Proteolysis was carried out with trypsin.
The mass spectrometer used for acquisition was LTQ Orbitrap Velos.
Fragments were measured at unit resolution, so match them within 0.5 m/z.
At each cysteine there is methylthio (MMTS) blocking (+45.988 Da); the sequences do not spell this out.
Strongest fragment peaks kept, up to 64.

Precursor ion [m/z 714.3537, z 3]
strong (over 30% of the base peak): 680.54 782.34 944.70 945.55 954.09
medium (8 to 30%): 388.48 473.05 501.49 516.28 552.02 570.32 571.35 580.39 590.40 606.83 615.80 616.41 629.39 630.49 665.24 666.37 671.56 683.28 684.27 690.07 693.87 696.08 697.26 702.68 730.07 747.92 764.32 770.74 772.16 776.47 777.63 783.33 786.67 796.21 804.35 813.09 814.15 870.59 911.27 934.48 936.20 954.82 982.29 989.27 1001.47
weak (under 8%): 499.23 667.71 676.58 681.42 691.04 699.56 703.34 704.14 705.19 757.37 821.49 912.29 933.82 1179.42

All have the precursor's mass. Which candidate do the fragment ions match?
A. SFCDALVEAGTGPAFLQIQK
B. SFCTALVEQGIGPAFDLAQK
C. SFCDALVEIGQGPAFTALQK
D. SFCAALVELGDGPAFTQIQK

SFCDALVEAGTGPAFLQIQK, candidate A. Ion types: b and y; matched: 22 for A, 1 for B, 12 for C and 6 for D.

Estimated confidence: 0.99
Ions assigned: y4 at 516.28, y5 at 629.39, y6 at 776.47, y8 at 944.70, y9 at 1001.47, y9 2+ at 501.49, y10 2+ at 552.02, y11 2+ at 580.39, y12 2+ at 615.80, y13 2+ at 680.54, y14 2+ at 730.07, y15 2+ at 786.67, y18 2+ at 954.09, b4 at 499.23, b6 at 683.28, b7 at 782.34, b8 at 911.27, b18 2+ at 933.82, b6-H2O at 665.24, b7-H2O at 764.32, b12-H2O at 1179.42, b12-H2O 2+ at 590.40, b15-H2O 2+ at 747.92, b16-H2O 2+ at 804.35, b6 iso1 at 684.27, b7 iso1 at 783.33, b8 iso1 at 912.29